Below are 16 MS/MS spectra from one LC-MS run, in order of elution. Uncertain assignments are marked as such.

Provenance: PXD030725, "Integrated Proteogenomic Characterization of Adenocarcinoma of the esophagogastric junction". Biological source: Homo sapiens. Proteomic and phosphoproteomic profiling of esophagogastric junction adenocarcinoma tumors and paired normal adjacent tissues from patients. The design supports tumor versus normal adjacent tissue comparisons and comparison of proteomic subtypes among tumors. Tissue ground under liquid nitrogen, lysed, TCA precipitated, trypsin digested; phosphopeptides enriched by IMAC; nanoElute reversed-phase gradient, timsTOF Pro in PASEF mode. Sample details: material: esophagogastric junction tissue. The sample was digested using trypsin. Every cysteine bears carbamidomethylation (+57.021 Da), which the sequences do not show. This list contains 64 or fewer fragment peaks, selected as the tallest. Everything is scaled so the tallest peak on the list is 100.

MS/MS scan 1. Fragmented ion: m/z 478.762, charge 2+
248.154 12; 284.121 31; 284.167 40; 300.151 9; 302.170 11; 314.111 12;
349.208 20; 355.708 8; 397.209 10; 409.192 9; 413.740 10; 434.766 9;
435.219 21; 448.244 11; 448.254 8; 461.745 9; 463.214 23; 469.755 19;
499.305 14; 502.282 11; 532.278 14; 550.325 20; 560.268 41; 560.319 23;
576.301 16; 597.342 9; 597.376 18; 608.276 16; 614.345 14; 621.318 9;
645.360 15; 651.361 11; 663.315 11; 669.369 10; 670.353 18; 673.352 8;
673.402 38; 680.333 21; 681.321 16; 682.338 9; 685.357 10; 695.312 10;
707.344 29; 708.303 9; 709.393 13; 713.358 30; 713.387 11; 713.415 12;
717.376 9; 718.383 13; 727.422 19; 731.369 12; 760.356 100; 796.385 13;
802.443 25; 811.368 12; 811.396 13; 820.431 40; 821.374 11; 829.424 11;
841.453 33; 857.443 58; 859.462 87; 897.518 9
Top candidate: PGELYIHK
Confidence in the match: very high
Chemical formula: C45H69N11O12; Share of listed intensity explained: 33%; Protein's organism: Homo sapiens; Neutral mass: 955.509 Da
Peak identities: y_2 at 284.167, y_4 at 560.319, y_5 at 673.402, y_6 at 802.443, y_7 at 859.462, b_3 at 284.121, b_4 at 397.209, b_5 at 560.268, b_6 at 673.352, y_7-H2O at 841.453, a_6 at 645.360, prec-H2O++ at 469.755, GEL internal at 300.151, GELY internal at 463.214

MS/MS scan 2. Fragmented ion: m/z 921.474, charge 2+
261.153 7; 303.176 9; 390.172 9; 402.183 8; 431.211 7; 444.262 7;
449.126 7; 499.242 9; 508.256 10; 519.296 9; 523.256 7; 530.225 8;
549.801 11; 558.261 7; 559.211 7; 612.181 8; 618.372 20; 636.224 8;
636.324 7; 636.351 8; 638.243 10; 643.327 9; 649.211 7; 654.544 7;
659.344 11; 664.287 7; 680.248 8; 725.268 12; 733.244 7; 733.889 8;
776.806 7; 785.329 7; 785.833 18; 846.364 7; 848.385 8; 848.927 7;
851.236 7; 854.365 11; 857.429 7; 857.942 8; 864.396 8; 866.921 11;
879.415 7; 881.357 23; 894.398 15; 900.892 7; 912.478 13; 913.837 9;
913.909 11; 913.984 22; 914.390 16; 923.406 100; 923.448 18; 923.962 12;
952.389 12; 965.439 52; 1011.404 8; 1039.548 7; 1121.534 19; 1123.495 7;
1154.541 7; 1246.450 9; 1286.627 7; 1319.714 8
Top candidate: KPVHGVMTNEIIFN[+0.9840]NK
Confidence in the match: very low
Competing matches: KPVHGVMTNEIIFNN[+0.9840]K - very low
Neutral mass: 1840.933 Da
Peak identities (best match): y_2 at 261.153, y_4 at 523.256, y_5 at 636.324, y_15++ at 857.429, b_5 at 519.296, b_6 at 618.372, b_12 at 1319.714, b_13++ at 733.889, y_15-NH3++ at 848.927, b_4-H2O at 444.262, prec-H2O++ at 912.478

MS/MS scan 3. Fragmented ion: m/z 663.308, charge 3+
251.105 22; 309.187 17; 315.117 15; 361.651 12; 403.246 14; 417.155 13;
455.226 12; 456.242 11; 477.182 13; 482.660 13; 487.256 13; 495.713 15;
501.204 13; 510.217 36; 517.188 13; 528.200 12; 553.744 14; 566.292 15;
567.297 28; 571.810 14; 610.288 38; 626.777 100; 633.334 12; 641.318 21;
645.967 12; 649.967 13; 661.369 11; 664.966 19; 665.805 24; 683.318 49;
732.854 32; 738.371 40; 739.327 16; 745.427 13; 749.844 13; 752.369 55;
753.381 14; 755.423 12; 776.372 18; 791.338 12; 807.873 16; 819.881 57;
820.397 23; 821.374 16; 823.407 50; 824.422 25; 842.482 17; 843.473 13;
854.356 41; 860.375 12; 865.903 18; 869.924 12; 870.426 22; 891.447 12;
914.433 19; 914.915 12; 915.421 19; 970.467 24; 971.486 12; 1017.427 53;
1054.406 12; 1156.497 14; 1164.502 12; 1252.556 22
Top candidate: YSVSSVLPGCAEPWNHGK
Confidence in the match: high
Chemical formula: C88H130N24O27S; Share of listed intensity explained: 26%; Protein's organism: Homo sapiens; Neutral mass: 1986.902 Da
Peak identities: y_5 at 641.318, y_6 at 738.371, y_11 at 1252.556, y_11++ at 626.777, y_12++ at 683.318, y_13++ at 732.854, y_14++ at 776.372, y_15++ at 819.881, b_2 at 251.105

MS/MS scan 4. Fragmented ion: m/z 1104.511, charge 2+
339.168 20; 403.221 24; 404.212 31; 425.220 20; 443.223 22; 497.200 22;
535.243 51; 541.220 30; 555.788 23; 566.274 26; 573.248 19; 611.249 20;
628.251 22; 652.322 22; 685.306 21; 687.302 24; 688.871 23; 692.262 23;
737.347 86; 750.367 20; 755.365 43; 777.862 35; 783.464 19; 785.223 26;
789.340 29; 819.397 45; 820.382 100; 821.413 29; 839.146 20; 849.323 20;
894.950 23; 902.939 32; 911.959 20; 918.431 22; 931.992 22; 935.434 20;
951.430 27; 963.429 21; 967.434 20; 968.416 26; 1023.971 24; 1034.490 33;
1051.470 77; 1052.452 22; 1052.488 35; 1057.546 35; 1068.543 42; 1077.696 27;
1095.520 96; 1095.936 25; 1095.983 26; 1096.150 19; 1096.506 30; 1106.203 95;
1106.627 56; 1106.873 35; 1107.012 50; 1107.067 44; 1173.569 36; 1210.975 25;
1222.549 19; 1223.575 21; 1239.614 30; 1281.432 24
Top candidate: none found
Neutral mass: 2207.007 Da

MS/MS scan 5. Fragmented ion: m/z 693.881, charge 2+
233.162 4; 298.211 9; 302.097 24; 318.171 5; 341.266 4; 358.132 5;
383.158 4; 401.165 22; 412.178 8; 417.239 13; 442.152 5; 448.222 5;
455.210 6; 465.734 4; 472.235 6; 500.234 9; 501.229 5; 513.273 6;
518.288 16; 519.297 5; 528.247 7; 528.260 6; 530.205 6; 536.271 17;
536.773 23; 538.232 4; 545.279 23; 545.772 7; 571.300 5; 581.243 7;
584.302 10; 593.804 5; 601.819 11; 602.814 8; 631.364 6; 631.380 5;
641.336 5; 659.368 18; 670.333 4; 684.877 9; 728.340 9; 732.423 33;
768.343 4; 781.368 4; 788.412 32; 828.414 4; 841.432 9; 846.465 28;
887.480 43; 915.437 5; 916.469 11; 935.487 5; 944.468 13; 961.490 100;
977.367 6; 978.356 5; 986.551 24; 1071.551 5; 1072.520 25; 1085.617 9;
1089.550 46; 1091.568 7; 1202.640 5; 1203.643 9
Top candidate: ALLQN[+0.9840]NTLTELR
Confidence in the match: high
Chemical formula: C59H103N17O21; Share of listed intensity explained: 49%; Protein's organism: Homo sapiens; Neutral mass: 1385.747 Da
Peak identities: y_3 at 417.239, y_4 at 518.288, y_5 at 631.380, y_6 at 732.423, y_7 at 846.465, y_8 at 961.490, y_9 at 1089.550, y_9++ at 545.279, y_10 at 1202.640, y_10++ at 601.819, b_3 at 298.211, y_8-NH3 at 944.468, y_9-H2O at 1071.551, y_9-NH3 at 1072.520, y_9-H2O++ at 536.271, prec-H2O++ at 684.877, QN[+0.9840]N internal at 358.132, y_9-H2O++ M+1 at 536.773

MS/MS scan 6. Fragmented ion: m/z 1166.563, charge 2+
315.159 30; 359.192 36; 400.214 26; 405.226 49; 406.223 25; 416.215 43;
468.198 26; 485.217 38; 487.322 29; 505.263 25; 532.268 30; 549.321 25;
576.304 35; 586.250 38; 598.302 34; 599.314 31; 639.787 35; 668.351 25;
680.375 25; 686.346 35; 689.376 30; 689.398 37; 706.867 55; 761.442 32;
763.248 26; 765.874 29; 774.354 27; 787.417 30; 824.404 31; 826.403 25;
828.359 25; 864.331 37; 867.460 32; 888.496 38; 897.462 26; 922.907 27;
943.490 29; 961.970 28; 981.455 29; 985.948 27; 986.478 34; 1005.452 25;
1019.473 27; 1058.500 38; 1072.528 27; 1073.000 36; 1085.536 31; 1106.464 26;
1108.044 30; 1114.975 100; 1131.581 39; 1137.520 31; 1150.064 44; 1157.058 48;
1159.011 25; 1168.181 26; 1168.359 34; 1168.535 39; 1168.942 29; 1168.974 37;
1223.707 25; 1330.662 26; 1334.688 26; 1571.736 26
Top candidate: VQ[+0.9840]EQLSSLWEENQALATQTR
Confidence in the match: very low
Competing matches: VQEQ[+0.9840]LSSLWEENQALATQTR - very low; VQEQLSSLWEENQALATQTR selected as M+1 - very low
Neutral mass: 2331.111 Da
Peak identities (best match): y_4 at 505.263, y_5 at 576.304, y_6 at 689.398, y_8 at 888.496, y_10 at 1131.581, b_5 at 599.314, b_6 at 686.346, b_9 at 1072.528, y_19-H2O++ at 1108.044

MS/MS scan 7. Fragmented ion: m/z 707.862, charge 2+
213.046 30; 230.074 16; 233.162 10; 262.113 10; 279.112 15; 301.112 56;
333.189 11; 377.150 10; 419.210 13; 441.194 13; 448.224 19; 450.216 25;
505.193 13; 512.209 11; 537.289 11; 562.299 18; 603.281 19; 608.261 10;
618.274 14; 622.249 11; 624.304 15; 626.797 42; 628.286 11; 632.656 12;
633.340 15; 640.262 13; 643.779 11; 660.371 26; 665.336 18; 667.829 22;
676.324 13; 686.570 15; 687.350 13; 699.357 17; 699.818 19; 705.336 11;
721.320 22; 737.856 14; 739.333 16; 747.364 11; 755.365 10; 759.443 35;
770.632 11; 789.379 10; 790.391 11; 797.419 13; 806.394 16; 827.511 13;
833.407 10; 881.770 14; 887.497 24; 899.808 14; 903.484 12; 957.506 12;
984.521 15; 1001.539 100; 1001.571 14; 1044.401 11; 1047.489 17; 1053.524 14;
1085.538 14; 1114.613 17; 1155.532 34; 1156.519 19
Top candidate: NN[+0.9840]ALNQVVLWDK
Confidence in the match: low
Competing matches: N[+0.9840]NALNQVVLWDK - low
Protein's organism: Homo sapiens; Neutral mass: 1413.709 Da
Peak identities (best match): y_3 at 448.224, y_5 at 660.371, y_6 at 759.443, y_7 at 887.497, y_8 at 1001.539, y_9 at 1114.613, b_2 at 230.074, b_3 at 301.112, b_7 at 755.365, y_8-NH3 at 984.521, prec-NH3++ at 699.357

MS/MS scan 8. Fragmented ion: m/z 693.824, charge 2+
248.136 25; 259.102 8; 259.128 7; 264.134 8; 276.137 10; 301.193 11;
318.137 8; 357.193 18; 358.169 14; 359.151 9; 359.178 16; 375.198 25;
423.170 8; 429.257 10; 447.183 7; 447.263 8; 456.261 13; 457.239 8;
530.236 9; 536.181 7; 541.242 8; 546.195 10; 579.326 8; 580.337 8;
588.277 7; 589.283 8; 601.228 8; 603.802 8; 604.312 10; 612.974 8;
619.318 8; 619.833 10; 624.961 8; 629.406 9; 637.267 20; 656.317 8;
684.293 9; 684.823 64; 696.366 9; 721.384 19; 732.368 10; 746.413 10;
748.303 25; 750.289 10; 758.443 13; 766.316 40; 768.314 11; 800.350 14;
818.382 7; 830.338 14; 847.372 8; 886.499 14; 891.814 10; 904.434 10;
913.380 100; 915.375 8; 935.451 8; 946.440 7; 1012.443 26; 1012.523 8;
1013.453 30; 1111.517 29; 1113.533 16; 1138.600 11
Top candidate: QFVVFEGNHYF
Confidence in the match: very high
Chemical formula: C68H87N15O17; Share of listed intensity explained: 51%; Protein's organism: Homo sapiens; Neutral mass: 1385.633 Da
Peak identities: y_5 at 637.267, y_6 at 766.316, y_7 at 913.380, y_8 at 1012.443, y_9 at 1111.517, b_2 at 276.137, b_3 at 375.198, y_6-H2O at 748.303, b_3-H2O at 357.193, b_4-H2O at 456.261, b_4-NH3 at 457.239, b_5-NH3 at 604.312, b_6-H2O at 732.368, b_8-NH3 at 904.434, a_2 at 248.136, prec-H2O++ at 684.823, y_8 M+1 at 1013.453

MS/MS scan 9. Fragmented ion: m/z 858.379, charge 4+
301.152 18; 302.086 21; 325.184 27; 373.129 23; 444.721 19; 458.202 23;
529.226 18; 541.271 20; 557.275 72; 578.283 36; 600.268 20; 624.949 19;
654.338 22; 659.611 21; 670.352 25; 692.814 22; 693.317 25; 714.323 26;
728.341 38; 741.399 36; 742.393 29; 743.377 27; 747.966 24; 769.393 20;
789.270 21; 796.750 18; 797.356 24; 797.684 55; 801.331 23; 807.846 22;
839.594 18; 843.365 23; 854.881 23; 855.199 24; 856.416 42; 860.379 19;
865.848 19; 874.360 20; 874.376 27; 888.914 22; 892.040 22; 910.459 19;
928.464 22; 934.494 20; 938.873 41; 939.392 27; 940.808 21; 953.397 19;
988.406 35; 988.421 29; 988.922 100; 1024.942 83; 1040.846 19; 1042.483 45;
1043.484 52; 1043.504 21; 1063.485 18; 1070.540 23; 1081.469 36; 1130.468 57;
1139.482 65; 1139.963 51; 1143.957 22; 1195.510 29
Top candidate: SPCIVLADADLDNAVEFAHHGVFYHQGQCC
Confidence in the match: high
Chemical formula: C148H216N42O47S3; Share of listed intensity explained: 22%; Protein's organism: Homo sapiens; Neutral mass: 3429.487 Da
Peak identities: y_6 at 789.270, y_14++ at 874.360, y_15++ at 938.873, y_16++ at 988.421, b_4 at 458.202, b_5 at 557.275, b_6 at 670.352, b_7 at 741.399, b_8 at 856.416, b_10 at 1042.483, y_14-NH3++ at 865.848, b_10 M+1 at 1043.484

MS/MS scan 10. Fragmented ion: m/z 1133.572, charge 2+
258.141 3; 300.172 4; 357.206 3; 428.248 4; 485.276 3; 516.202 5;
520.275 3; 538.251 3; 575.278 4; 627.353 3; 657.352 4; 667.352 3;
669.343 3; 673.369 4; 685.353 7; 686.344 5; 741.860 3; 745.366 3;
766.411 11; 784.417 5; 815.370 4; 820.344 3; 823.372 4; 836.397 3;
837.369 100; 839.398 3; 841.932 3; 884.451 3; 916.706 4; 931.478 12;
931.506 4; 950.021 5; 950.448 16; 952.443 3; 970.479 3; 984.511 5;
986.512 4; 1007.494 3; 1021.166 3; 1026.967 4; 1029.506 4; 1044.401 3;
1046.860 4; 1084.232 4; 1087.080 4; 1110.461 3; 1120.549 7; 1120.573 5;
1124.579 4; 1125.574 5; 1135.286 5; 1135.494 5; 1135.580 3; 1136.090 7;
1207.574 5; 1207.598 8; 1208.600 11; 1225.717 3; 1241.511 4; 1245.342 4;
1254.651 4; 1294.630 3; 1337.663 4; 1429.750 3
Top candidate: ASVVAQEVFQSGIIPSDTDFR
Confidence in the match: high
Chemical formula: C100H156N26O34; Share of listed intensity explained: 54%; Protein's organism: Homo sapiens; Neutral mass: 2265.129 Da
Peak identities: y_4 at 538.251, y_7 at 837.369, y_8 at 950.448, y_10 at 1120.573, y_11 at 1207.598, y_13++ at 741.860, b_3 at 258.141, b_4 at 357.206, b_5 at 428.248, b_7 at 685.353, b_8 at 784.417, b_9 at 931.478, b_14 at 1429.750, y_7-NH3 at 820.344, b_7-H2O at 667.352, b_8-H2O at 766.411, a_7 at 657.352, prec-H2O++ at 1124.579, y_11 M+1 at 1208.600

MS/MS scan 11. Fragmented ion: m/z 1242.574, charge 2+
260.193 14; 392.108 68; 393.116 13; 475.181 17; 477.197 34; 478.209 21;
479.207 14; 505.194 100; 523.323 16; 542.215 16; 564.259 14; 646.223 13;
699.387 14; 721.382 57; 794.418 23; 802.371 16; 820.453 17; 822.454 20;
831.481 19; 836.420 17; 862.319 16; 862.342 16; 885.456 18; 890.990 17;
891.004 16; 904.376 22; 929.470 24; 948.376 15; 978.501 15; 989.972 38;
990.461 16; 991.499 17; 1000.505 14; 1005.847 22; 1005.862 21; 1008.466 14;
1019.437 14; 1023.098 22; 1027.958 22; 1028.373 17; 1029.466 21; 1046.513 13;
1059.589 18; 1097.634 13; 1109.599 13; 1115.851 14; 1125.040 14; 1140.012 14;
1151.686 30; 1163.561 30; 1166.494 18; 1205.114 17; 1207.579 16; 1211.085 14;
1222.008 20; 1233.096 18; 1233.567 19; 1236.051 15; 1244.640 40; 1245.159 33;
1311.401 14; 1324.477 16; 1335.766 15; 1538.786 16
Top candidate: M[+15.9949]EDIPEECENISSLVAFENLK selected as M+1
Confidence in the match: low
Neutral mass: 2483.133 Da (M+1 peak)
Peak identities: y_2 at 260.193, y_6 at 721.382, y_7 at 820.453, y_17++ at 989.972, y_18++ at 1046.513, b_3 at 392.108, b_4 at 505.194, a_4 at 477.197, prec-NH3++ at 1233.567

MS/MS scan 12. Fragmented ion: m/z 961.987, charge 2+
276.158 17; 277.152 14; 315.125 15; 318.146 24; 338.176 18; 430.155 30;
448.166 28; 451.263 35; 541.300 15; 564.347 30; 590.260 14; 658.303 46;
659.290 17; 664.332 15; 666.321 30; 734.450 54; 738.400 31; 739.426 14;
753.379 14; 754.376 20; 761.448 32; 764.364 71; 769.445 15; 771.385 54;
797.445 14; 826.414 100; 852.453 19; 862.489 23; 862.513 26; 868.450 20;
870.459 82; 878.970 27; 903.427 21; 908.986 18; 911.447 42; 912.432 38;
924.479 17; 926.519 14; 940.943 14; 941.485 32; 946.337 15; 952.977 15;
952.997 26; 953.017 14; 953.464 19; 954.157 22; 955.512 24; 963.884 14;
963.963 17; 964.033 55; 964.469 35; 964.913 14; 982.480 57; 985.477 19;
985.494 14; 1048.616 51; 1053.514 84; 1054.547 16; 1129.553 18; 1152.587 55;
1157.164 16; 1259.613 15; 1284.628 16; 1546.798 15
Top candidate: TN[+0.9840]GSSPLLVAAFGACSLTR
Confidence in the match: high
Chemical formula: C82H135N23O28S; Share of listed intensity explained: 42%; Protein's organism: Homo sapiens; Neutral mass: 1921.959 Da
Peak identities: y_7 at 764.364, y_8 at 911.447, y_9 at 982.480, y_10 at 1053.514, y_11 at 1152.587, y_14++ at 738.400, b_5 at 448.166, b_7 at 658.303, b_8 at 771.385, b_9 at 870.459, b_10 at 941.485, y_9-H2O at 964.469, b_5-H2O at 430.155, b_8-H2O at 753.379, b_8-NH3 at 754.376, b_9-H2O at 852.453, b_10-NH3 at 924.479, prec-H2O++ at 952.977, prec-NH3++ at 953.464

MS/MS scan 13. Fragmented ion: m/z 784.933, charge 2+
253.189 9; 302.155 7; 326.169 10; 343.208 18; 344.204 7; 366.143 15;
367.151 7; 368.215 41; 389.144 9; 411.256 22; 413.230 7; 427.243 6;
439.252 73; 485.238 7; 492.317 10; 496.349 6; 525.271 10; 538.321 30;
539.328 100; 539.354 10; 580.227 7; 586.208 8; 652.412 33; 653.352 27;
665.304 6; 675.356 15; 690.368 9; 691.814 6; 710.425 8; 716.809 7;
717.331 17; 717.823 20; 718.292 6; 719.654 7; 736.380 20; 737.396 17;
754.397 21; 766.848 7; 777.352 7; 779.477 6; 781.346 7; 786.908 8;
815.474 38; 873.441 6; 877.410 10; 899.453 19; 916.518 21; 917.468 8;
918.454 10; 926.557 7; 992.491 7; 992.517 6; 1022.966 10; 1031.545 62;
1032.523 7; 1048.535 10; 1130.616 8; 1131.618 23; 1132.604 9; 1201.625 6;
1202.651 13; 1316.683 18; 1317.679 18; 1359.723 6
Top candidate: [+26.0157]-LLDAVDTYIPVPAR
Confidence in the match: high
Share of listed intensity explained: 59%; Protein's organism: Homo sapiens; Neutral mass: 1567.851 Da
Peak identities: y_3 at 343.208, y_5 at 539.328, y_6 at 652.412, y_7 at 815.474, y_8 at 916.518, y_9 at 1031.545, y_10 at 1130.616, y_12 at 1316.683, b_2 at 253.189, b_3 at 368.215, b_4 at 439.252, b_5 at 538.321, b_6 at 653.352, b_7 at 754.397, b_8 at 917.468, b_7-H2O at 736.380, b_8-H2O at 899.453, a_4 at 411.256, y_12 M+1 at 1317.679

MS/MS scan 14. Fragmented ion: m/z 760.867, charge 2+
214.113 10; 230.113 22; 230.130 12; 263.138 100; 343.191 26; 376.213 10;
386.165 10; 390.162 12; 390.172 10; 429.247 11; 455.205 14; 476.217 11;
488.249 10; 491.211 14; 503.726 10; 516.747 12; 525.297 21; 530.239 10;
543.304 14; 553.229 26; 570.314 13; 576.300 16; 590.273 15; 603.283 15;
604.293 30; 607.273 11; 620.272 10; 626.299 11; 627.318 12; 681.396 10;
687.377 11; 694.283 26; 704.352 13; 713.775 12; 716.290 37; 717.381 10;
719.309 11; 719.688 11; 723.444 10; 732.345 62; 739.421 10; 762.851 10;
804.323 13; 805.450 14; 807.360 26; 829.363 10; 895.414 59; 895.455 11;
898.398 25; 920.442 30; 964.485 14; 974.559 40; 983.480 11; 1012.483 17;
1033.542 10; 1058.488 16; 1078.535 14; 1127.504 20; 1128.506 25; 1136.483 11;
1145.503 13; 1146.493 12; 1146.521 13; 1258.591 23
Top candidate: TQLPYEYYSLPF
Confidence in the match: very high
Chemical formula: C75H101N13O21; Share of listed intensity explained: 40%; Protein's organism: Homo sapiens; Neutral mass: 1519.719 Da
Peak identities: y_2 at 263.138, y_3 at 376.213, b_2 at 230.113, b_3 at 343.191, b_6 at 732.345, b_7 at 895.414, b_8 at 1058.488, b_9 at 1145.503, b_10 at 1258.591, b_9-H2O at 1127.504, b_9-NH3 at 1128.506, a_6 at 704.352, PYE internal at 390.162, PYEY internal at 553.229, PYEYY internal at 716.290

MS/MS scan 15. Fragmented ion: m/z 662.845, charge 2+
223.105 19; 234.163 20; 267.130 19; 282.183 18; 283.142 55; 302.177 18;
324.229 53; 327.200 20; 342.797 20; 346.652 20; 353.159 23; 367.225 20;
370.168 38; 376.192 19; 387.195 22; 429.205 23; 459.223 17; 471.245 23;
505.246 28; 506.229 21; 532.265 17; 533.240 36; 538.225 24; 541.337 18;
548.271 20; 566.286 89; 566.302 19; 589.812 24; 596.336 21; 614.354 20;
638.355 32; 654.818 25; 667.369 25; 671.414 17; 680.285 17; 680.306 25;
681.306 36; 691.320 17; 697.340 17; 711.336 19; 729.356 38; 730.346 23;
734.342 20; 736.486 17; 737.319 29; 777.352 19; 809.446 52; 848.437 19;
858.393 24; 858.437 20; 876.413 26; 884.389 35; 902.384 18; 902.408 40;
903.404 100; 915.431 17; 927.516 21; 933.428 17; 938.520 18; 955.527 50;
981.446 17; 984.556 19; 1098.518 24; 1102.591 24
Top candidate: LIPVPANSYFGF
Confidence in the match: very high
Chemical formula: C66H93N13O16; Share of listed intensity explained: 17%; Neutral mass: 1323.675 Da
Peak identities: y_2 at 223.105, y_4 at 533.240, y_8 at 902.408, y_10 at 1098.518, b_3 at 324.229, b_9 at 955.527, b_10 at 1102.591, y_8-H2O at 884.389

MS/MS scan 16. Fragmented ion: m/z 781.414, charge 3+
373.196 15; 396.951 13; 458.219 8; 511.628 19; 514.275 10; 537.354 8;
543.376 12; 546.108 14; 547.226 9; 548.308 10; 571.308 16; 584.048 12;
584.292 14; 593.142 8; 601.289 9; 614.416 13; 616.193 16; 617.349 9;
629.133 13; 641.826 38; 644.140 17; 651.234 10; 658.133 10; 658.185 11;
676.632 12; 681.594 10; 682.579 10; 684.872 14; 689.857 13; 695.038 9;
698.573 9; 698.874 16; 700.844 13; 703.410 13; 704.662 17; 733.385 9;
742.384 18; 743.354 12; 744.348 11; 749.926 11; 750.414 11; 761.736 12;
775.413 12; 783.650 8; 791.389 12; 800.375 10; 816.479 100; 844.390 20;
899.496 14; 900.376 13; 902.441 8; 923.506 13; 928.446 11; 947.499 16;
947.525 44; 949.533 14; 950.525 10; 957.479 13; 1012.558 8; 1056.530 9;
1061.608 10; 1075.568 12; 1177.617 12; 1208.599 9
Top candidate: YNVHTQTPLLDLMSDALVLAK
Confidence in the match: high
Chemical formula: C105H172N26O32S; Share of listed intensity explained: 30%; Protein's organism: Homo sapiens; Neutral mass: 2341.220 Da
Peak identities: y_5 at 543.376, y_6 at 614.416, y_8 at 816.479, y_9 at 947.525, y_14++ at 749.926, b_6 at 743.354, b_7 at 844.390, b_11++ at 641.826, b_12-NH3++ at 689.857, prec-H2O+++ at 775.413